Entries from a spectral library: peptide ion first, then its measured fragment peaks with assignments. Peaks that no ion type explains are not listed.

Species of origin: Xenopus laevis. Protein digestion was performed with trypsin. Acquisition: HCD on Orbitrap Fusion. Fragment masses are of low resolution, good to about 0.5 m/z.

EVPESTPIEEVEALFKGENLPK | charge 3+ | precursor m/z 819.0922
120.25	14	Imm-F
129.02	30	y1-H2O
201.15	55	a2
211.10	14	b2-H2O
227.11	54	y2-NH3
229.14	18	b2
244.16	57	y2
467.03	15	y8^2+
471.33	11	y4
657.28	26	y6
658.39	11	y6 M+1
743.53	80	y20^3+
785.40	28	y7
786.35	15	y7 M+1
802.02	14	y14^2+
907.18	100	y16^2+
932.51	22	y8
933.52	12	y8 M+1
1001.30	57	y18^2+
1065.87	23	y19^2+
1114.29	29	y20^2+
1116.76	17	y10
1117.67	13	y10 M+1
1245.66	15	y11
1410.71	10	b13
1411.56	10	b13 M+1
Reliability: 0.99

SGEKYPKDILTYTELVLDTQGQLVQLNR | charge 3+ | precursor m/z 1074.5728
136.12	29	Imm-Y
175.19	49	y1
289.16	21	y2
402.39	34	y3
530.18	60	y4
565.12	26	b5
629.34	57	y5
630.34	19	y5 M+1
742.44	39	y6
743.54	18	y6 M+1
813.65	100	b14^2+
919.30	57	b16^2+
927.62	48	y8
928.45	36	y8 M+1
1055.58	28	y9
1156.58	50	y10
1232.71	34	b11
1271.44	39	y11
1280.84	27	y22^2+
1384.83	38	y12
Reliability: 0.99